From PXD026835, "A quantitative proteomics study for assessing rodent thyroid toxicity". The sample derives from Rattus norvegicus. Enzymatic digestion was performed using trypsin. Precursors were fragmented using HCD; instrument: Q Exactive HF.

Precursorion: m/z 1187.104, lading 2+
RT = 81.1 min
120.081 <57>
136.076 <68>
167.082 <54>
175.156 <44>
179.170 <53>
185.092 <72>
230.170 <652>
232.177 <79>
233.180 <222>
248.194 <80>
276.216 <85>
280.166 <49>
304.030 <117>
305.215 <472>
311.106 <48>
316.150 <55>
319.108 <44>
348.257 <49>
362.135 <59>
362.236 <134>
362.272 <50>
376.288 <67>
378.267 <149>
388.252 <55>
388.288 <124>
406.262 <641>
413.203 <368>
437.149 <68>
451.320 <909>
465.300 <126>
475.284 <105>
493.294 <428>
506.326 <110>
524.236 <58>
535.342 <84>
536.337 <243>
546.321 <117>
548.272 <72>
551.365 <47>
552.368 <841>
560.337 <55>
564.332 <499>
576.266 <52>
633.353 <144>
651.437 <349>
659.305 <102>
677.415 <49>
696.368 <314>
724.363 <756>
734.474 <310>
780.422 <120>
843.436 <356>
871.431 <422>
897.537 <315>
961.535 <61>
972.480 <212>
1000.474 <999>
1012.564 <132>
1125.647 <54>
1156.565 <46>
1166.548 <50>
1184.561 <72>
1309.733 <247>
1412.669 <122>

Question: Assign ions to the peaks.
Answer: y1 at 451.320, y2 at 552.368, y3 at 651.437, y5 at 961.535, b1 at 406.262, b2 at 493.294, b3 at 564.332, b4 at 724.363, b5 at 871.431, b6 at 1000.474, b8 at 1184.561, b10 at 1412.669, y2-NH3 at 535.342, y4-CH4SO at 734.474, y5-CH4SO at 897.537, y6-CH4SO at 1012.564, y7-CH4SO at 1125.647, y9-CH4SO at 1309.733, b2-H2O at 475.284, b3-H2O at 546.321, b8-H2O at 1166.548, a1 at 378.267, a2 at 465.300, a3 at 536.337, a4 at 696.368, a5 at 843.436, a6 at 972.480, a8 at 1156.565, int. PS-H2O at 167.082, int. PS at 185.092, int. YM[Oxidation] at 311.106, int. SLD at 316.150, int. SAC[Carbamidomethyl] at 319.108, int. PSLD at 413.203, int. C[Carbamidomethyl]FE at 437.149, int. PSLDY at 576.266, F immonium at 120.081, Y immonium at 136.076, cleaved tag at 305.215

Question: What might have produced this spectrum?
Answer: [TMTpro]-TSAC[Carbamidomethyl]FEPSLDYM[Oxidation]VTK[TMTpro]
Estimated probability: 0.99

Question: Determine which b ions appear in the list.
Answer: b1, b2, b3, b4, b5, b6, b8 and b10.

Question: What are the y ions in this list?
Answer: y1, y2, y3 and y5.